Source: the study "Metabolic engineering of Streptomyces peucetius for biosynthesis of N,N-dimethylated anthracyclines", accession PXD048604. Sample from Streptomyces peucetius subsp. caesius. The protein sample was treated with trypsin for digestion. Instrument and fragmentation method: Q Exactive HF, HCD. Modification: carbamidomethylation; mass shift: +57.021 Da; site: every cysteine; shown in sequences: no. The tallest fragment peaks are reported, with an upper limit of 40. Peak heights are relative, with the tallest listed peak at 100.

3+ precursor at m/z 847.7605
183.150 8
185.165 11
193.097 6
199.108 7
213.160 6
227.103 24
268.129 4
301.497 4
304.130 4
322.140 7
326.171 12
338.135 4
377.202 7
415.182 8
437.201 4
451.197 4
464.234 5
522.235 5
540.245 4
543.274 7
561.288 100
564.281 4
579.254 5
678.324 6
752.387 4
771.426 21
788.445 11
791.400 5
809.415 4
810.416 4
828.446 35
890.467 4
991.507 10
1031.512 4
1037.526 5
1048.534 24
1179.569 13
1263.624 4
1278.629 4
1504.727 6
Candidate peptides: {"LVSYAFAGVEPEVMGYGPIPSTEK": "high"}
Mods: none | Theoretical neutral mass: 2540.2509 Da | Share of listed intensity explained: 84% | Bonds covered: 13 of 23 | Measured neutral mass: 2540.260 Da | Stretches of unproven order: L1-V2, S3-A7, V9-E10, P11-E12, P18-I19, T22-K24
Interpreted peaks:
ion	m/z
a2	185.17
int. EP-CO	199.11
b2	213.16
int. EP	227.10
int. SYA-H2O	304.13
int. SYA	322.14
int. VEP	326.17
y3	377.20
int. PSTE	415.18
int. VMGY	451.20
y4	464.23
y5-H2O	543.27
y5	561.29
b7	752.39
y7	771.43
b8-H2O	791.40
b8	809.42
b8 isotope	810.42
y8	828.45
b9-H2O	890.47
y9	991.51
y10-NH3	1031.51
b10	1037.53
y10	1048.53
y11	1179.57
b12	1263.62
y12	1278.63
y14	1504.73